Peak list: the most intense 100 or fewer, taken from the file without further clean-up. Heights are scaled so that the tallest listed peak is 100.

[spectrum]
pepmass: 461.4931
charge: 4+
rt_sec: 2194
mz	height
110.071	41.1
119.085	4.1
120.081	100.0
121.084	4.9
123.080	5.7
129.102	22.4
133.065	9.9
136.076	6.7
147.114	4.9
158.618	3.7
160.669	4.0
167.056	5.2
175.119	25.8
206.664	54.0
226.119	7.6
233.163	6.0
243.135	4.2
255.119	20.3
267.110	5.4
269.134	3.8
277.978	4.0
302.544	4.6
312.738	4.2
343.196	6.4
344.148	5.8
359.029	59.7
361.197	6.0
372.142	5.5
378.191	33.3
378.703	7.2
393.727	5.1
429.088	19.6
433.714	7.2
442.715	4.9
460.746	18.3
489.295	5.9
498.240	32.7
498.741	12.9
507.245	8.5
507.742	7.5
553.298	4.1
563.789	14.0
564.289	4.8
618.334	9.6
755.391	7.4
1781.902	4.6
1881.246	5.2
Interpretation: DKVLNFIEEHEKWR (confidence 0.99)
Formula: C84H127N23O24; Precursor error: +0.5 ppm; Share of listed intensity explained: 49%; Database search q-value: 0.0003; Protein match: Serine hydroxymethyltransferase (glyA, Q8U039); Residues: 8-21; Organism: Pyrococcus furiosus; Precursor neutral mass: 1841.943 Da
Fragment matches: 110.071 is H immonium | 120.081 is F immonium | 121.084 is F immonium M+1 | 175.119 is y1 | 226.119 is b2-H2O | 243.135 is int IE | 267.110 is int EH | 343.196 is b3 | 361.197 is y2 | 433.714 is y6-H2O++ | 442.715 is y6++ | 489.295 is y3 | 498.240 is y7-H2O++ | 498.741 is y7-H2O++ M+1 | 507.245 is y7++ | 507.742 is y7++ M+1 | 553.298 is b5-NH3 | 563.789 is y8++ | 564.289 is y8++ M+1 | 618.334 is y4 | 755.391 is y5

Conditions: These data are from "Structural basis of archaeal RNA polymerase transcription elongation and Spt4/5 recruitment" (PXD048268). The sample was sourced from Pyrococcus furiosus. Recorded for this sample: material: His-tag affinity eluate from cell lysate; genotype: His-tagged rpoD (RNA polymerase subunit D); treatment: pulldown bait: His-tagged RNA polymerase; time: 12 hours growth; medium: half-strength SME with yeast extract, peptone, pyruvate; setting: 95 °C, anaerobic. Enzyme: trypsin. The peptides were measured on Q Exactive HF.